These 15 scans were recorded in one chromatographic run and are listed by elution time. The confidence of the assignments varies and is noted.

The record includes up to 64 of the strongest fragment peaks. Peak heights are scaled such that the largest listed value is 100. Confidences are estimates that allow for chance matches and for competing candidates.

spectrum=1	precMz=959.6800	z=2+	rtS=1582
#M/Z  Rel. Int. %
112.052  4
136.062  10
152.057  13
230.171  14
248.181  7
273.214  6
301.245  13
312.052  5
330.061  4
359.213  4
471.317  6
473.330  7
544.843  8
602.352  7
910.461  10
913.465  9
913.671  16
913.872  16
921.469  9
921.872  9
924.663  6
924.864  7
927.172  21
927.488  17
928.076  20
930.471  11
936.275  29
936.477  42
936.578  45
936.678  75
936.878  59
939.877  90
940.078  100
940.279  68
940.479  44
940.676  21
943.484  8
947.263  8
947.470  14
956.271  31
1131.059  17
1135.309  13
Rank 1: no reliable match

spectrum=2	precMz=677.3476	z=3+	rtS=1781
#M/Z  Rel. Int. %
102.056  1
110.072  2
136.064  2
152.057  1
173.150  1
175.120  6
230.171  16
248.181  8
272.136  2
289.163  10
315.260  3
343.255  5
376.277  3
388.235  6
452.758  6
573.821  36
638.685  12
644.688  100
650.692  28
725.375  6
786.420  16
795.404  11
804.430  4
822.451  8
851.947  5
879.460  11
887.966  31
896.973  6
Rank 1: [TMT6plex]-LAS[Phospho]TSDIEEK[TMT6plex]ENR (80%); alternatively [TMT6plex]-LASTS[Phospho]DIEEK[TMT6plex]ENR (10%); alternatively [TMT6plex]-LAST[Phospho]SDIEEK[TMT6plex]ENR (5%)
Marked peaks under the best match: 644.688 parent-H3PO4+++ | 573.821 y7++ | 786.420 b6-H3PO4 | 230.171 tag ion | 795.404 y12-H3PO4++ | 289.163 y2 | 822.451 b11-H3PO4++ | 725.375 y10++ | 452.758 y5++ | 175.120 y1 | 388.235 y4++ | 343.255 b1 | 315.260 a1 | 272.136 y2-NH3 | 102.056 immonium E

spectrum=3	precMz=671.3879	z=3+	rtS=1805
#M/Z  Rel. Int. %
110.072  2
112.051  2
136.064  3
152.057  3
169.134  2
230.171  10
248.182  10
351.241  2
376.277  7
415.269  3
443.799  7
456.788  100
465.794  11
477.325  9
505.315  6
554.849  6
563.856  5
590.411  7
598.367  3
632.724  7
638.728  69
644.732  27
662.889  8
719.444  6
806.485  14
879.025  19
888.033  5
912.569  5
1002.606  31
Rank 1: [TMT6plex]-NK[TMT6plex]AGT[Phospho]PVSELTK[TMT6plex] (99%)
Marked peaks: 456.788 b5-H3PO4++ | 638.728 parent-H3PO4+++ | 1002.606 y7 | 806.485 y5 | 230.171 tag ion | 477.325 y2 | 662.889 b9-H3PO4++ | 376.277 y1 | 590.411 y3 | 554.849 b7-H3PO4++ | 505.315 b6-H3PO4++ | 912.569 b5-H3PO4 | 598.367 b8-H3PO4++ | 415.269 b4++ | 351.241 b2++

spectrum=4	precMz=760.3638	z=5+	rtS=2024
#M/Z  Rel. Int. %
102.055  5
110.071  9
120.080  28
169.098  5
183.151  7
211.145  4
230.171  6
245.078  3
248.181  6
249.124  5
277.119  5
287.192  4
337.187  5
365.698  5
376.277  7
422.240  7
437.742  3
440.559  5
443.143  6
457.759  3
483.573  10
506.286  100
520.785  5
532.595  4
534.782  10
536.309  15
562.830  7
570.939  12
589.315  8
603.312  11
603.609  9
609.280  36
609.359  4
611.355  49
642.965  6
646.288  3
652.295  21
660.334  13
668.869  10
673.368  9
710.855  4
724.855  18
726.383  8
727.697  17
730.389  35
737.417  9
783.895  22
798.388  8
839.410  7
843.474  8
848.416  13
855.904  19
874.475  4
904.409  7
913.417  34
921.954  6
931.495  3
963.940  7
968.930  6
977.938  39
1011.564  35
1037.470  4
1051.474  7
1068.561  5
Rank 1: [+229.1629]-GPPQQHGHHNEFDDEFEDDDPLPAIGHC[+58.0055]K[+229.1629] (90%)
Marked peaks: 977.938 b15++ | 609.280 b14+++ | 913.417 b14++ | 120.080 immonium F | 652.295 b15+++ | 855.904 b13++ | 724.855 b11++ | 660.334 b10++ | 570.939 b13+++ | 603.312 b9++ | 483.573 b11+++ | 534.782 b8++ | 110.071 immonium H | 737.417 b5 | 798.388 b12++ | 904.409 b14-H2O++ | 376.277 y1 | 183.151 int(PL-CO) | 1051.474 b16++ | 230.171 tag ion | 968.930 b15-H2O++ | 443.143 int(DDDP) | 102.055 immonium E | 1068.561 b8 | 440.559 b10+++ | 169.098 int(PA) | 277.119 int(EF) | 249.124 int(EF-CO) | 874.475 b6 | 211.145 int(PL) | 609.359 b4 | 287.192 b1 | 532.595 b12+++ | 931.495 b7 | 245.078 int(DE) | 437.742 b6++

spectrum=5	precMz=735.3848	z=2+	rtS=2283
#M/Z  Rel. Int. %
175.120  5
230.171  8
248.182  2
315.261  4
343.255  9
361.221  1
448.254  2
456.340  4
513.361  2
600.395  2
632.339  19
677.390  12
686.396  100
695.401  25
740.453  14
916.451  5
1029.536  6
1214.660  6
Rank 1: [TMT6plex]-LLGSAS[Phospho]PSSSVR (99%)
Marked peaks: 686.396 parent-H3PO4++ | 632.339 y6 | 740.453 b6-H3PO4 | 343.255 b1 | 230.171 tag ion | 1029.536 y11-H3PO4 | 916.451 y10-H3PO4 | 175.120 y1 | 456.340 b2 | 315.261 a1 | 600.395 b4 | 513.361 b3 | 448.254 y4 | 361.221 y3

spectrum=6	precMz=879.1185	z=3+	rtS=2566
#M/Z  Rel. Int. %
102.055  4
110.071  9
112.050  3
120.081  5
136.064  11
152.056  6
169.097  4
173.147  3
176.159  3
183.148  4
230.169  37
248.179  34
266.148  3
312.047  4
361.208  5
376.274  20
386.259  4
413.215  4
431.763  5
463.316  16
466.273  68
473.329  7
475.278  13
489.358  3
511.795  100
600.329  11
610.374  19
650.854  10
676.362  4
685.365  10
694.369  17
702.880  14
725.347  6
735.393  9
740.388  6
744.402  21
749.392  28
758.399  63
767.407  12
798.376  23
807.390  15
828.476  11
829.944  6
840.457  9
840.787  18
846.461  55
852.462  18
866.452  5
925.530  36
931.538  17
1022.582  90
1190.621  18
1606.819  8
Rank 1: [TMT6plex]-MGSK[TMT6plex]S[Phospho]PGNTSQPPAFFSK[TMT6plex] (98%)
Marked peaks: 511.795 y7++ | 1022.582 y7 | 466.273 b5-H3PO4++ | 758.399 b11-H3PO4++ | 846.461 parent-H3PO4+++ | 230.169 tag ion | 925.530 y6 | 798.376 b11-H2O++ | 376.274 y1 | 610.374 y3 | 694.369 b10-H3PO4++ | 931.538 b5-H3PO4 | 807.390 b11++ | 828.476 y5 | 600.329 b8-H3PO4++ | 650.854 b9-H3PO4++ | 1606.819 y13 | 431.763 b4++ | 361.208 b1 | 120.081 immonium F | 169.097 int(PA) | 413.215 int(PPAF) | 266.148 int(PPA)

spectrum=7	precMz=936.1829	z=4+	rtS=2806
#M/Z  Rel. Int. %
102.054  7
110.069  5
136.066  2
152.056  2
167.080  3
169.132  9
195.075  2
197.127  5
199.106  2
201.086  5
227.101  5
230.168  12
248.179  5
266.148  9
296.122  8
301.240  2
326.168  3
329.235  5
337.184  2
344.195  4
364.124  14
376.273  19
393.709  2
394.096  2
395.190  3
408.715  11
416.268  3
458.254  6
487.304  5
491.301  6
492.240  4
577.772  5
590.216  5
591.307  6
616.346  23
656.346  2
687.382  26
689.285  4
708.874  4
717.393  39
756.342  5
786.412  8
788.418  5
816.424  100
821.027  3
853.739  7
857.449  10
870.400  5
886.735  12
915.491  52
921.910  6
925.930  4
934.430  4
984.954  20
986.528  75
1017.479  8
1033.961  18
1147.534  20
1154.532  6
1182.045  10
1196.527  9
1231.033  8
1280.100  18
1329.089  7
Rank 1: [+229.1629]-VSAEAEVAPVS[+79.9663]PEVTQEVVEEHC[+58.0055]AS[+79.9663]PEDK[+229.1629] (80%); alternatively [+229.1629]-VSAEAEVAPVSPEVT[+79.9663]QEVVEEHC[+58.0055]AS[+79.9663]PEDK[+229.1629] (5%)
Marked peaks under the best match: 816.424 b6 | 986.528 b8 | 915.491 b7 | 717.393 y4 | 687.382 b5 | 616.346 b4 | 376.273 y1 | 364.124 int(PVS[+79.9663]) | 230.168 tag ion | 857.449 y6-H3PO4 | 169.132 int(PV-CO) | 786.412 y5-H3PO4 | 102.054 immonium E | 491.301 y2 | 329.235 b1 | 487.304 b3 | 110.069 immonium H | 201.086 int(AE) | 590.216 int(PVS[+79.9663]PE) | 227.101 int(PE) | 197.127 int(PV) | 689.285 int(PVS[+79.9663]PEV) | 326.168 int(PEV) | 416.268 b2 | 301.240 a1 | 199.106 int(PE-CO) | 393.709 y5-H3PO4++ | 394.096 int(S[+79.9663]PE)

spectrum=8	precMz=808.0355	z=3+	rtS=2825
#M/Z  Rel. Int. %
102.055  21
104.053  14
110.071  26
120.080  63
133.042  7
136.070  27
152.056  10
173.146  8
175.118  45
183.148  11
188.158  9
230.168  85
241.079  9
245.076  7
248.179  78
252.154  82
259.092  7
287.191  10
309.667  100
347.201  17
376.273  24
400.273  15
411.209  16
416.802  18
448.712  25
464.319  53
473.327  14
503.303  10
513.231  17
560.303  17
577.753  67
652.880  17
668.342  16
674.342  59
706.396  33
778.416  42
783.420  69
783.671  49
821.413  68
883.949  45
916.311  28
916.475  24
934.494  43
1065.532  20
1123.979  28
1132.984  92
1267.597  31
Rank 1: [+229.1629]-GLC[+58.0055]NFLMSDEEYDDRTAR (90%)
Marked peaks: 309.667 y5++ | 230.168 tag ion | 252.154 y4++ | 577.753 y9++ | 120.080 immonium F | 175.118 y1 | 448.712 y7++ | 102.055 immonium E | 513.231 y8++ | 347.201 y3 | 400.273 b2 | 104.053 immonium M | 287.191 b1 | 503.303 y4

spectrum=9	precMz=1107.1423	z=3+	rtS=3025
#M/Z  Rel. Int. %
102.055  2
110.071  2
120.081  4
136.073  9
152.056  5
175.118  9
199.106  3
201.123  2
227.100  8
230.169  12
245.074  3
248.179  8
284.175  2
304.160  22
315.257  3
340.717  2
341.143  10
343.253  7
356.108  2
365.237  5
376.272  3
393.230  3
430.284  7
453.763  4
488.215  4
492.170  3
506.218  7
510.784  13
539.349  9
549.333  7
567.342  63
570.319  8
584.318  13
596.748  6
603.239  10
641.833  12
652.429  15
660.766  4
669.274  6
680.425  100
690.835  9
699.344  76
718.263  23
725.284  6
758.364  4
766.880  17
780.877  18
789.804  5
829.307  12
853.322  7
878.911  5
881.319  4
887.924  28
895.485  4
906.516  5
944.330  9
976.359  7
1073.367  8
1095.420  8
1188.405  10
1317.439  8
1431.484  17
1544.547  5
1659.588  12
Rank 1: [+229.1629]-ISHIPENFDDYVDINEDEDC[+58.0055]YSDER (90%)
Marked peaks: 680.425 b4 | 699.344 b10++ | 567.342 b3 | 887.924 b13++ | 718.263 int(PENFDD) | 304.160 y2 | 780.877 b11++ | 652.429 a4 | 584.318 b8++ | 510.784 b7++ | 230.169 tag ion | 641.833 b9++ | 341.143 int(PEN) | 603.239 int(PENFD) | 175.118 y1 | 690.835 b10-NH3++ | 539.349 a3 | 136.073 immonium Y | 227.100 int(PE) | 343.253 b1 | 549.333 b3-H2O | 506.218 y4 | 430.284 b2 | 669.274 y5 | 906.516 b6 | 878.911 b13-H2O++ | 453.763 b6++ | 488.215 int(PENF) | 120.081 immonium F | 245.074 int(ED) | 315.257 a1 | 492.170 int(NFDD) | 199.106 int(PE-CO) | 284.175 b3++ | 110.071 immonium H | 340.717 b4++ | 102.055 immonium E

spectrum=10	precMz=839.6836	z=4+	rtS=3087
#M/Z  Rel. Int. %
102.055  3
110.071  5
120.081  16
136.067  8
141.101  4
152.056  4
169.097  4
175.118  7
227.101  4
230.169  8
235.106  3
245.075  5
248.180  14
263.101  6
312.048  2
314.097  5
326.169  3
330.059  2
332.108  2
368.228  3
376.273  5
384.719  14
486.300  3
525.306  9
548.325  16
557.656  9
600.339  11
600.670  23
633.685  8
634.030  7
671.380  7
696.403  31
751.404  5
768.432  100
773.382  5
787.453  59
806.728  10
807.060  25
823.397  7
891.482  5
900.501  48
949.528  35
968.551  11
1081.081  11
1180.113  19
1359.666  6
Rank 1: [TMT6plex]-K[TMT6plex]RVTFGEDLS[Phospho]PEVFDESLPANTPLR (90%)
Marked peaks: 768.432 y7 | 787.453 b10-H3PO4++ | 900.501 b12-H3PO4++ | 696.403 b8++ | 120.081 immonium F | 384.719 y7++ | 1081.081 b15-H3PO4++ | 968.551 y9 | 600.339 y5 | 230.169 tag ion | 671.380 y6 | 175.118 y1 | 263.101 int(FD) | 245.075 int(ED) | 314.097 int(DES-H2O) | 751.404 y7-NH3 | 169.097 int(PA) | 141.101 int(PA-CO) | 227.101 int(PE) | 102.055 immonium E | 235.106 int(FD-CO) | 486.300 y4 | 368.228 y3-NH3 | 326.169 int(PEV) | 332.108 int(DES)

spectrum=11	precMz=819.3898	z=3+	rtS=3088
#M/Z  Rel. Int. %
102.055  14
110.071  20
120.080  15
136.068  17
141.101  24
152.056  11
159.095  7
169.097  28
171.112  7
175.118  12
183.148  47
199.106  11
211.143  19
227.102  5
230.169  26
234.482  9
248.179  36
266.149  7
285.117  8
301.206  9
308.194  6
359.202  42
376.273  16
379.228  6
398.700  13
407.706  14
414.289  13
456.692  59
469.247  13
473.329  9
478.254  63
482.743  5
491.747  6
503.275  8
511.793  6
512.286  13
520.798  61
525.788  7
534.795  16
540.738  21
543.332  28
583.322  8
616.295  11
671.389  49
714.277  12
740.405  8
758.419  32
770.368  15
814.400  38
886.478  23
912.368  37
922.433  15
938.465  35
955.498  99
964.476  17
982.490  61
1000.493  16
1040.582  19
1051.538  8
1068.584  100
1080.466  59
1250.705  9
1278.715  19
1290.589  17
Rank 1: [TMT6plex]-ALEQSQS[Phospho]LPLPAPTSTS[Phospho]PSR (85%); alternatively [TMT6plex]-ALEQSQS[Phospho]LPLPAPTS[Phospho]TSPSR (10%)
Marked peaks under the best match: 1068.584 b8-H3PO4 | 955.498 b7-H3PO4 | 982.490 y10-H3PO4 | 1080.466 y10 | 456.692 y8++ | 671.389 b4 | 183.148 int(LP-CO) | 359.202 y3 | 814.400 y8-H3PO4 | 758.419 b5 | 543.332 b3 | 169.097 int(PA) | 230.169 tag ion | 141.101 int(PA-CO) | 886.478 b6 | 540.738 y10++ | 1278.715 b10-H3PO4 | 211.143 int(LP) | 102.055 immonium E | 407.706 y8-H3PO4++ | 414.289 b2 | 714.277 y6 | 175.118 y1 | 199.106 int(PT) | 616.295 y6-H3PO4 | 301.206 b1 | 740.405 b5-H2O | 171.112 int(PT-CO) | 266.149 int(PAP) | 491.747 y10-H3PO4++ | 308.194 int(PLP)

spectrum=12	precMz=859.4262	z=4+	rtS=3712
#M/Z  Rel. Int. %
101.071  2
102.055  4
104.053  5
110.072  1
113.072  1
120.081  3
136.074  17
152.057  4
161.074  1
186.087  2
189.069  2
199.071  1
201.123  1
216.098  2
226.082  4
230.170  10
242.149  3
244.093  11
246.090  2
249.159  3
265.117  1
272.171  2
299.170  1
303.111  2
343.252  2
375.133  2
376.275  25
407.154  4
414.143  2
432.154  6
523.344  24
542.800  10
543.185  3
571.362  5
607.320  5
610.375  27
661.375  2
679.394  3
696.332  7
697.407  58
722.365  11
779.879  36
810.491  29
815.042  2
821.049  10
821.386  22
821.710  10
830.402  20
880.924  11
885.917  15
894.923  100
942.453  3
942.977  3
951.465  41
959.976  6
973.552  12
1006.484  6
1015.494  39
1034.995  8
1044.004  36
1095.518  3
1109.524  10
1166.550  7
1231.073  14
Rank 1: [TMT6plex]-LLDRNQDETEDTELQGMNEYLSSFK[TMT6plex] at M+1 (90%)
Marked peaks: 894.923 b13++ | 697.407 y4 | 951.465 b14++ | 1015.494 b15++ | 779.879 b11++ | 1044.004 b16++ | 810.491 y5 | 610.375 y3 | 376.275 y1 | 523.344 y2 | 830.402 b12++ | 136.074 immonium Y | 885.917 b13-H2O++ | 1231.073 b19++ | 973.552 y6 | 722.365 b10++ | 244.093 int(QD) | 1109.524 b17++ | 230.170 tag ion | 542.800 b7++ | 1034.995 b16-H2O++ | 1166.550 b18++ | 1006.484 b15-H2O++ | 432.154 int(GMNE) | 104.053 immonium M | 571.362 b3 | 607.320 b8++ | 407.154 int(NEY) | 102.055 immonium E | 679.394 y4-H2O | 242.149 int(LQ) | 120.081 immonium F | 942.453 b14-H2O++ | 186.087 int(QG) | 303.111 int(GMN) | 101.071 immonium Q | 246.090 int(MN) | 216.098 int(QD-CO) | 343.252 b1 | 375.133 int(MNE) | 189.069 int(GM) | 161.074 int(GM-CO) | 299.170 int(LQG) | 201.123 int(LS)

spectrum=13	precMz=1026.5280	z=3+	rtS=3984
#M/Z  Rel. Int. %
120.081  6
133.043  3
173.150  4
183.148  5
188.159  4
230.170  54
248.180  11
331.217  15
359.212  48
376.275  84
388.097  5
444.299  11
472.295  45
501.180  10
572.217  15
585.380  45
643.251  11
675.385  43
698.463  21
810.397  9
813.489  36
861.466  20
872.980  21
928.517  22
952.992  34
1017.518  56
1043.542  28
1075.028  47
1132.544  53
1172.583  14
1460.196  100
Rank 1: [+229.1629]-EIILDDDEC[+58.0055]PLQIFREWPSDK[+229.1629] (90%)
Marked peaks: 376.275 y1 | 230.170 tag ion | 359.212 b1 | 472.295 b2 | 585.380 b3 | 675.385 y4 | 813.489 b5 | 1043.542 b7 | 928.517 b6 | 872.980 y12++ | 698.463 b4 | 861.466 y5 | 331.217 a1 | 1172.583 b8 | 444.299 a2 | 120.081 immonium F

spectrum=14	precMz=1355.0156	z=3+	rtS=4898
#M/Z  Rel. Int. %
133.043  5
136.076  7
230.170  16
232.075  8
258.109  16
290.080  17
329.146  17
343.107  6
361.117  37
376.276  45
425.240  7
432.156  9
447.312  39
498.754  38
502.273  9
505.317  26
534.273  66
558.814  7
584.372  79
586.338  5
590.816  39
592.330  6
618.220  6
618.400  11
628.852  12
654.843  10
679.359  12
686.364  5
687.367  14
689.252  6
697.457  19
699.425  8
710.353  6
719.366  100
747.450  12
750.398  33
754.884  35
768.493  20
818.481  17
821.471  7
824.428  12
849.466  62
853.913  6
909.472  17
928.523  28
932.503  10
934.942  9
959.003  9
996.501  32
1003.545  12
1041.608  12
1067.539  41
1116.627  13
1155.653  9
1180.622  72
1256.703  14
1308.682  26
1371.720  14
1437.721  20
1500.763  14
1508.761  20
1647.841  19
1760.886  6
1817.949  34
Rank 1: [+229.1629]-FQSSAVM[+15.9949]ALQEAC[+58.0055]EAYLVGLFEDTNLC[+58.0055]AIHAK[+229.1629] (90%)
Marked peaks: 584.372 y3 | 1180.622 b9 | 849.466 b6 | 376.276 y1 | 1067.539 b8 | 447.312 y2 | 750.398 b5 | 996.501 b7 | 1308.682 b10 | 1508.761 b12 | 768.493 y5 | 1437.721 b11 | 697.457 y4 | 329.146 int(QEA) | 230.170 tag ion | 1116.627 b9-CH4SO | 679.359 b4 | 1003.545 b8-CH4SO | 932.503 b7-CH4SO | 821.471 a6 | 136.076 immonium Y | 592.330 b3

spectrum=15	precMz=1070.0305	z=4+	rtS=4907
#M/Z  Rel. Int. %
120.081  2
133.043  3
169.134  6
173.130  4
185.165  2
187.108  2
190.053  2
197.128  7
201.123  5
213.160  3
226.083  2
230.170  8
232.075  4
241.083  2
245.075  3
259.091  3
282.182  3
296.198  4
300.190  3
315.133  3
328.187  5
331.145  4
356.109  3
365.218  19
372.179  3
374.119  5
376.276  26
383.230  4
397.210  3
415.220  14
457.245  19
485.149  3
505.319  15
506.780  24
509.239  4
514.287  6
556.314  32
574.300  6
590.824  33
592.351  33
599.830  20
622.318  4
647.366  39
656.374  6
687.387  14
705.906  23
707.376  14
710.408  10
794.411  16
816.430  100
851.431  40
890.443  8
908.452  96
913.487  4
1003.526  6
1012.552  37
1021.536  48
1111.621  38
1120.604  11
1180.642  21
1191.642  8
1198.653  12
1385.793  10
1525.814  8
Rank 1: [+229.1629]-QSELEPVVSLVDVLEEDEELENEAC[+58.0055]AVLGGSDSEK[+229.1629] (90%)
Marked peaks: 816.430 b5 | 908.452 y7 | 1021.536 y8 | 851.431 y6 | 1111.621 b8 | 1012.552 b7 | 592.351 y3 | 376.276 y1 | 1180.642 b9-H2O | 794.411 y5 | 505.319 y2 | 707.376 y4 | 415.220 int(SLVD) | 687.387 b4 | 1198.653 b9 | 1120.604 y9 | 230.170 tag ion | 890.443 y7-H2O | 1191.642 y10 | 197.128 int(PV) | 1003.526 y8-H2O | 574.300 b3 | 169.134 int(PV-CO) | 328.187 int(LVD) | 201.123 int(SL) | 374.119 int(EED) | 296.198 int(PVV) | 913.487 b6 | 173.130 int(SL-CO) | 383.230 int(PVVS) | 282.182 int(VSL-H2O) | 372.179 int(ELE) | 356.109 int(EED-H2O) | 300.190 int(VSL) | 213.160 int(LV) | 245.075 int(ED) | 259.091 int(EE) | 185.165 int(LV-CO) | 241.083 int(EE-H2O) | 187.108 int(VS)

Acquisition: Sampled organism(s): Homo sapiens. Conditions of this sample: strain: NCI-H1155; material: cells; health: lung cancer cell line; dose: 1 µM; time: 3 h; extract: IMAC phosphopeptide enrichment; tmt channels: DMSO vehicle, foretinib, cabozantinib (duplicates each). Proteins were cut into peptides with trypsin. Instrument | Q Exactive.